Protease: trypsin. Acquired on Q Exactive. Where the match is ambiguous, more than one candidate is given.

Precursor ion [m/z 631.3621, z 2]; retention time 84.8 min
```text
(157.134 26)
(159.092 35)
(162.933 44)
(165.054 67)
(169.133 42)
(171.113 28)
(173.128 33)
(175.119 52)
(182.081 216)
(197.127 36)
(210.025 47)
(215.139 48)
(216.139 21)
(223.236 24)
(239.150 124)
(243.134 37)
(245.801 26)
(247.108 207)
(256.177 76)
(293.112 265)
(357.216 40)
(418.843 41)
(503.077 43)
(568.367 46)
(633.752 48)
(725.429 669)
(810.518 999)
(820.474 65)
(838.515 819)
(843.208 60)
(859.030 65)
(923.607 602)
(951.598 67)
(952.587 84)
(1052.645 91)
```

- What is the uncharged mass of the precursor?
  A neutral mass of 1260.710 Da follows from (m/z − 1.00728) × 2.

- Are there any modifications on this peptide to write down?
  No, none to report.

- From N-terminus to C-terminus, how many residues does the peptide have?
  11 residues.

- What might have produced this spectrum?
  {"VRIPTTGIIEY": 0.99}

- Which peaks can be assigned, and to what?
  171.113,GI internal
182.081,y1
215.139,IE-28 internal
239.150,b2-17
243.134,IE internal
256.177,b2
293.112,y2-18
725.429,b7
810.518,a8
838.515,b8
923.607,a9
951.598,b9

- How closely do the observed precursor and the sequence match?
  We calculate m/z 631.3612, so the error is +1.5 ppm.

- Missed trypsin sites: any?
  1; cleavage was missed after R2.